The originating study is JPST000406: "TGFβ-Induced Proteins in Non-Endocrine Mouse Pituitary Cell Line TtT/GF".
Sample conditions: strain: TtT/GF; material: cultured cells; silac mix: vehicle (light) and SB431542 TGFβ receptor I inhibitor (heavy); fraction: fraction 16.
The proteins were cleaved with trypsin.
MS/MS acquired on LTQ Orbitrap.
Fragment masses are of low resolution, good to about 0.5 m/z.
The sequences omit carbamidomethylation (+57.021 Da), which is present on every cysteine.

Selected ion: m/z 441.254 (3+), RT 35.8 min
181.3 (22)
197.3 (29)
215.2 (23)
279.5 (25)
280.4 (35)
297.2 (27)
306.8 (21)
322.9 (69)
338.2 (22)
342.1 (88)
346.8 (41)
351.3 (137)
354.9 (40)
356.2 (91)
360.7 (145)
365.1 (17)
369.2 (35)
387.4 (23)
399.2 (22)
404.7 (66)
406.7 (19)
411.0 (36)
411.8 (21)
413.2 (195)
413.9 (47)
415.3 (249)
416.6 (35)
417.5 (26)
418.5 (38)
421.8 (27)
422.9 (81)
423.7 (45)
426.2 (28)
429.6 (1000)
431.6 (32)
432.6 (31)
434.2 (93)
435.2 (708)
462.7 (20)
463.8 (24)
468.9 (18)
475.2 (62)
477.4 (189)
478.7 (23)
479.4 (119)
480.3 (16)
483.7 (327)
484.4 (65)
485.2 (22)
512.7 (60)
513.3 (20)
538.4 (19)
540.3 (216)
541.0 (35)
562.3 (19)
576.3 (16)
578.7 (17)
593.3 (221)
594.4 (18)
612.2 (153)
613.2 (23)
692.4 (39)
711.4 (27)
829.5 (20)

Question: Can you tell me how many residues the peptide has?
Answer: The peptide has 11 residues.

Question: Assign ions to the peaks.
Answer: y1 at 181.3 | y3 at 351.3 | y4 at 479.4 | y5 at 593.3 | y5^2+ at 297.2 | y6 at 692.4 | y6^2+ at 346.8 | y7 at 829.5 | y7^2+ at 415.3 | y8^2+ at 483.7 | y9^2+ at 540.3 | y9^3+ at 360.7 | b3 at 356.2 | b7-H2O^2+ at 413.2 | b8-H2O^2+ at 477.4 | a2 at 215.2 | parent-H2O^3+ at 435.2 | y4 isotope at 480.3 | y5 isotope at 594.4

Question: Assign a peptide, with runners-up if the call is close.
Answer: EILHHVNQAVR[Label:13C(6)]
Match confidence: near certain

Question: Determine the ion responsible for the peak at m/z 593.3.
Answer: Ion y5 is the peak at m/z 593.3: the last 5 residues (NQAVR), charge 1+.

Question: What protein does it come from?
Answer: Rho guanine nucleotide exchange factor 1 (Arhgef1, Q61210), residues 596 to 606.

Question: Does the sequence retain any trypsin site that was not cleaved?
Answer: No missed sites.

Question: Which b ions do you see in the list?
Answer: b3.